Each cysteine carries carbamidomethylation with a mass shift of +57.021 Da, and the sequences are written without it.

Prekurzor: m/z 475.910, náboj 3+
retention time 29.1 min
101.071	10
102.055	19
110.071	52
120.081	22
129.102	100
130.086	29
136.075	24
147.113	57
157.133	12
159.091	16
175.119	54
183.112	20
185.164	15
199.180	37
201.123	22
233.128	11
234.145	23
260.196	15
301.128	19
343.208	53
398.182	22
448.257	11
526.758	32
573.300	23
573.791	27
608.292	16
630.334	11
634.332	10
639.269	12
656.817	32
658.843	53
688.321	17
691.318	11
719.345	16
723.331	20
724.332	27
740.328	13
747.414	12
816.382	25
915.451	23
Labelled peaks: {"101.071": "imm Q", "102.055": "imm E", "110.071": "imm H", "136.075": "imm Y", "175.119": "y1", "343.208": "y3", "398.182": "int(PYH)", "526.758": "y9(2+)", "573.300": "y5", "608.292": "y10(2+)", "656.817": "y11(2+)", "688.321": "y6", "816.382": "y7", "915.451": "y8"}
Assignment: LPYHVQDTEPAR 99%
Modifications: none; Chemical formula: C63H96N18O20; Calculated mass: 1424.7048 Da; Cleavages seen: 9 of 11; Source protein: N-sulfoglucosamine sulfohydrolase (100119668, A0A7M7GF08); Location: 225-236

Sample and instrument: Origin (species): Nasonia vitripennis. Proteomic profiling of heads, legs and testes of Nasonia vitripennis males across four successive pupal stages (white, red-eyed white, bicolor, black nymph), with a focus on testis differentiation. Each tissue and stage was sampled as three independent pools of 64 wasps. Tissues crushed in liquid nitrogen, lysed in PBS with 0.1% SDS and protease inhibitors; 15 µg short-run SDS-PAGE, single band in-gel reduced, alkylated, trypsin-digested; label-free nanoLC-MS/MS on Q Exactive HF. Proteins were cut into peptides with trypsin. Instrument = Q Exactive HF.